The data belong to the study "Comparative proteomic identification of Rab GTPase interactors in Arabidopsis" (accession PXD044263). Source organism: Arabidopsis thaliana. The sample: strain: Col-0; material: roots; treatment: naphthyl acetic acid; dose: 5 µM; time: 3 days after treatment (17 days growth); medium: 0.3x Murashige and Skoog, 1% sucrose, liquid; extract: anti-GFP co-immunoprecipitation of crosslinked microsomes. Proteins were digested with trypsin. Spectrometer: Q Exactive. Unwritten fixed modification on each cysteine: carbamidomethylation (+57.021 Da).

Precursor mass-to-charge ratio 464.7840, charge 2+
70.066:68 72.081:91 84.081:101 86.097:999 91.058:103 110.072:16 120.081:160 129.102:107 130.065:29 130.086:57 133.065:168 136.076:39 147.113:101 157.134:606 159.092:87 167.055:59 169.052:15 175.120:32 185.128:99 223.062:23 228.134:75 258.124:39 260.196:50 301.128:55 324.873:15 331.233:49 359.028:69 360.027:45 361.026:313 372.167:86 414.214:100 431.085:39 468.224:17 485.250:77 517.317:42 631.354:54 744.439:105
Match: AILNWAIK [99%]
Chemical formula: C45H73N11O10; Calculated monoisotopic mass: 927.5542 Da; Precursor error: -0.8 ppm; Matched intensity: 69%; Bonds covered: 6 of 7; Measured neutral mass: 927.553 Da
Assignments: 84.081 = imm(K-NH3); 86.097 = imm(L/I); 129.102 = y1-H2O; 130.086 = y1-NH3; 147.113 = y1; 157.134 = a2; 159.092 = imm(W); 185.128 = b2; 228.134 = internal-LN; 258.124 = internal-WA; 260.196 = y2; 301.128 = internal-NW; 331.233 = y3; 372.167 = internal-NWA; 414.214 = internal-LNW; 485.250 = internal-LNWA; 517.317 = y4; 631.354 = y5; 744.439 = y6